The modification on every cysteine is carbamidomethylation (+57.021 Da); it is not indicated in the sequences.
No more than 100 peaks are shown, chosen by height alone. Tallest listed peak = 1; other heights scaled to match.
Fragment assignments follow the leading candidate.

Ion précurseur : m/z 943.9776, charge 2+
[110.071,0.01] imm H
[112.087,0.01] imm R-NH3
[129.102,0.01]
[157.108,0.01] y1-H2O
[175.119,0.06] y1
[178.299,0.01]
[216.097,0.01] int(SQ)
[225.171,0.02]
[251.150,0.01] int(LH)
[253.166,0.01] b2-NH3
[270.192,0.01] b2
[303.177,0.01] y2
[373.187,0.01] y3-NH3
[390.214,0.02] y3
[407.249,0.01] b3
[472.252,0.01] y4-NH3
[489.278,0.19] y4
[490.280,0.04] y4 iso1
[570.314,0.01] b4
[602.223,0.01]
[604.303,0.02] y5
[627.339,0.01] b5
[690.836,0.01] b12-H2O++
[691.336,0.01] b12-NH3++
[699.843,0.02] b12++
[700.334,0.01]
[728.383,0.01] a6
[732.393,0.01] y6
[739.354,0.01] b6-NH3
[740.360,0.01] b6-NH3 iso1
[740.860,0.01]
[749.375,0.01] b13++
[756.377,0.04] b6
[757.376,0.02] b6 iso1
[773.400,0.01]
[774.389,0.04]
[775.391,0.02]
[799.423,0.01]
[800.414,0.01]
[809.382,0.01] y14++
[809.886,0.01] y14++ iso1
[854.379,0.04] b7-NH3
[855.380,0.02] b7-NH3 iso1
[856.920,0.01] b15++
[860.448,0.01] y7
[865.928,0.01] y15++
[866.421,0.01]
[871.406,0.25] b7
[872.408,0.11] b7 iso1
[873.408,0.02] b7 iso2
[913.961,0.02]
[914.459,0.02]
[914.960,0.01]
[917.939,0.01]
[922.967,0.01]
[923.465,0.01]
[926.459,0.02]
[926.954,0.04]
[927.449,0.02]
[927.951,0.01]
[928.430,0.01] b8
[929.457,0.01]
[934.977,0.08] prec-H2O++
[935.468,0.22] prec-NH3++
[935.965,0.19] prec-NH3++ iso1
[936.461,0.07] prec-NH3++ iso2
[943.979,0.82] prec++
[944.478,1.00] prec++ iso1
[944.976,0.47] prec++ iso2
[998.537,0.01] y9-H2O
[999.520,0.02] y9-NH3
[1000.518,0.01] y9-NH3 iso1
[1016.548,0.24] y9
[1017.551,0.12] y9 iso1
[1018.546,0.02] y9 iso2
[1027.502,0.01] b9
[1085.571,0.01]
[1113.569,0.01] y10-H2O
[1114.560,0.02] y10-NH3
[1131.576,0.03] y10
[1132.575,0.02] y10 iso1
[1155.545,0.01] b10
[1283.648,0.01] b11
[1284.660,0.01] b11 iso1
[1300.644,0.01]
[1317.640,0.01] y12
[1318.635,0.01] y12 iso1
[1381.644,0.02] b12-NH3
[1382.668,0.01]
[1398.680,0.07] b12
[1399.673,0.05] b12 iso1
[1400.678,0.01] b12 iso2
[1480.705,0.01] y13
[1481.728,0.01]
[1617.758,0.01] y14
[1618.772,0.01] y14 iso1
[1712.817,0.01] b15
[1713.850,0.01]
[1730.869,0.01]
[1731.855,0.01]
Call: RLHYGEN[Deamidated]GVQKDVSQR
Confidence: 99%
Other contenders: -
Modified residues: deamidation on N7
Calculated mass: 1885.9395 Da
Precursor mass error: +0.6 ppm
Explained intensity: 93%
Bonds covered: 15 of 15
Protein: Semenogelin-1 (SEMG1, P04279)
Protein positions: 357-372
Protein's organism: Homo sapiens
Neutral mass: 1885.941 Da
Order not shown by the fragments: none

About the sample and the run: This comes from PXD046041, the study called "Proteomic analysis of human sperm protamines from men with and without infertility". The sample was taken from Homo sapiens. Recorded for this sample: material: sperm; extract: acid-extracted protamines, gel bands of protamine 1 and 2. The proteins underwent trypsin digestion. The peptides were measured on Orbitrap Fusion Lumos.